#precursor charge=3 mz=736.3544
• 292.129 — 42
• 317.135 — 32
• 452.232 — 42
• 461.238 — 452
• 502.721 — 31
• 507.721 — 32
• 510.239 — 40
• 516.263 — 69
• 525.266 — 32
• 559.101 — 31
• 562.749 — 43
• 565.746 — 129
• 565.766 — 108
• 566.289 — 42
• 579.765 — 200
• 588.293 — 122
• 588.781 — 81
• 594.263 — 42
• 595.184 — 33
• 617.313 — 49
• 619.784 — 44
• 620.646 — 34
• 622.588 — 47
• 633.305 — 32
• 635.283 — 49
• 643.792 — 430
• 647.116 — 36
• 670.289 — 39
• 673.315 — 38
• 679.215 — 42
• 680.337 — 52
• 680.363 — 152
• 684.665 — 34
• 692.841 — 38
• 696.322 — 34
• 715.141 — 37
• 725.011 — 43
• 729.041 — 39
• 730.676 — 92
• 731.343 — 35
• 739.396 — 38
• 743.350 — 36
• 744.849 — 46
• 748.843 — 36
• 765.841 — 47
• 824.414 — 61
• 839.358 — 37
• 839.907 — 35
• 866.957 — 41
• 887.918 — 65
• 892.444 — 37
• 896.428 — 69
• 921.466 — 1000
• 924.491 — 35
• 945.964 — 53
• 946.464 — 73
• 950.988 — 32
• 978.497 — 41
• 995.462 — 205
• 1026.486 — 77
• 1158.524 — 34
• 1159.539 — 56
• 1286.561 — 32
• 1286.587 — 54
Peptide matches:
#1 GVC[Carbamidomethyl]VLEHAEYQPGSPVYSSK (confidence 0.90)
Modifications: carbamidomethylation on C3; Calculated mass: 2206.0365 Da; Mass error: +2.2 ppm; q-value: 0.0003; Neutral mass: 2206.041 Da
Identified fragments: 292.129 (int. YQ), 452.232 (y9-18^2), 461.238 (y9^2), 516.263 (y10-18^2), 525.266 (y10^2), 579.765 (b10^2), 635.283 (b11-17^2), 643.792 (b11^2), 680.363 (y6), 730.676 (prec-17^3), 824.414 (y8), 887.918 (y16-17^2), 896.428 (y16^2), 921.466 (y9), 945.964 (y17^2), 946.464 (y17^2+i), 995.462 (b9), 1158.524 (b10), 1286.587 (b11)

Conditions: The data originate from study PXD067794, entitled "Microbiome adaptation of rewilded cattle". Species of origin: Bos taurus. The sample: material: feces; setting: rewilded free-ranging herd, forest and coastal foraging; extract: microbial cell protein, in-gel tryptic digest. The protease here was trypsin. For these measurements the instrument was timsTOF Pro.